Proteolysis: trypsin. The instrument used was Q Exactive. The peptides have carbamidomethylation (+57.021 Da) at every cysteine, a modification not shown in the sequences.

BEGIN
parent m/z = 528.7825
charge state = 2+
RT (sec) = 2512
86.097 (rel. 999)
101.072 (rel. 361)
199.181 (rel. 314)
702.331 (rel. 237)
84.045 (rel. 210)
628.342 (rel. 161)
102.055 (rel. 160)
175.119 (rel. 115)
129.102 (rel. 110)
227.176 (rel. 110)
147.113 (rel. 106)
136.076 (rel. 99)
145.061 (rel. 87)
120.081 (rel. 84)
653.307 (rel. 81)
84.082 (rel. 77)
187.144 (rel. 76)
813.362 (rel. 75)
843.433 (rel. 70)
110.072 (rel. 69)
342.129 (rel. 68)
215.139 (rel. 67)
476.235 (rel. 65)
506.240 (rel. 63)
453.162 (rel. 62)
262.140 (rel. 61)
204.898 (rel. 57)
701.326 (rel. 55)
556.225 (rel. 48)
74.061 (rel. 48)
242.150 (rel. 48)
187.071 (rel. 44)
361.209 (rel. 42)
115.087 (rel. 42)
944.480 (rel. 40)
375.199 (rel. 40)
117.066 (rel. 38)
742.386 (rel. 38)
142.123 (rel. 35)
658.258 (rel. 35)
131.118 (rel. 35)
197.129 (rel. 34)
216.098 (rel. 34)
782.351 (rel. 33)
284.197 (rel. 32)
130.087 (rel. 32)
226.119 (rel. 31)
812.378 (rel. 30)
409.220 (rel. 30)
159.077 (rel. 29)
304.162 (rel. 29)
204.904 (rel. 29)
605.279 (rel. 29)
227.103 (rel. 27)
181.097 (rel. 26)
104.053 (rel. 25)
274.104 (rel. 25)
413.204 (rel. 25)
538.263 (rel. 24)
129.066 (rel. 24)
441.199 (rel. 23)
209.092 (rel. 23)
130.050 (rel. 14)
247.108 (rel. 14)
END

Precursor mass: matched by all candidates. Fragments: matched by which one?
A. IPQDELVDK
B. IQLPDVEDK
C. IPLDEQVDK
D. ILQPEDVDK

D - ILQPEDVDK.

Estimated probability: 99%
Peak labels: y1 (147.11), y2 (262.14), y3 (361.21), y4 (476.24), y5 (605.28), y6 (702.33), b2 (227.18), y1-H2O (129.10), y1-NH3 (130.09), y7-H2O (812.38), y7-NH3 (813.36), a2 (199.18), internal PED (342.13), internal PEDV (441.20), internal PEDVD (556.23), imm. E-H2O (84.05), imm. K-NH3 (84.08), imm. L/I (86.10), imm. Q (101.07), imm. E (102.06)